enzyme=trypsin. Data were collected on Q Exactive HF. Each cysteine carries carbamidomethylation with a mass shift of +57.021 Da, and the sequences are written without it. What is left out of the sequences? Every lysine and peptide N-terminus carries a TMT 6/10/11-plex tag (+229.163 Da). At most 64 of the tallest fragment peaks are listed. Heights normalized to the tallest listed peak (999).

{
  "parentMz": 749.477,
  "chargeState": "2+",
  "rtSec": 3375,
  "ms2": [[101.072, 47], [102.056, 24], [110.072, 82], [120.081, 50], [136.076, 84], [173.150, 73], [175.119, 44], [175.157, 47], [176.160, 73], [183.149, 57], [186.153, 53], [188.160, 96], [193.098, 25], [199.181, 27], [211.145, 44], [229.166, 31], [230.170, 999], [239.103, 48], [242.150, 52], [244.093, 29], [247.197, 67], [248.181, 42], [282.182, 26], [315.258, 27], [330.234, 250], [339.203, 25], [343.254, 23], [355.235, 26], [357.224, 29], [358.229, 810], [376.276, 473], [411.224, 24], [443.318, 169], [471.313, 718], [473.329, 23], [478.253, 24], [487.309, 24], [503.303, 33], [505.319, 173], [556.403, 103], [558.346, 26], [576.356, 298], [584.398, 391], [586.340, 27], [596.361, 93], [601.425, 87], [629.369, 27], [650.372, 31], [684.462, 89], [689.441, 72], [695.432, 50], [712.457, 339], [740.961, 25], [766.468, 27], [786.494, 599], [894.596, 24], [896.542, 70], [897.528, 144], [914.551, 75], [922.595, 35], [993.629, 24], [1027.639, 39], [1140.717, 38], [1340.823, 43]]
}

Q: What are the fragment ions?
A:
  376.276 y1 +K
  505.319 y2 +E
  576.356 y3 +A
  689.441 y4 +I
  786.494 y5 +P
  914.551 y6 +Q
  1027.639 y7 +I
  1140.717 y8 +L
  358.229 b1 +Q
  471.313 b2 +L
  584.398 b3 +I
  712.457 b4 +Q
  922.595 b6 +PI
  993.629 b7 +A
  487.309 y2-18
  558.346 y3-18
  896.542 y6-18
  897.528 y6-17
  695.432 b4-17
  330.234 a1
  443.318 a2
  556.403 a3
  684.462 a4
  894.596 a6
  740.961 precursor-17(2+)
  183.149 PI-28 internal
  211.145 PI internal
  242.150 IQ internal
  282.182 PIA internal
  339.203 IQP internal
  355.235 LIQ internal
  411.224 PIAE internal
  101.072 immonium Q
  102.056 immonium E
  230.170 whole tag

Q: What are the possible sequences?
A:
1. QLIQPIAEK (very high, 99%)

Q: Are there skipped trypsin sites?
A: No missed sites.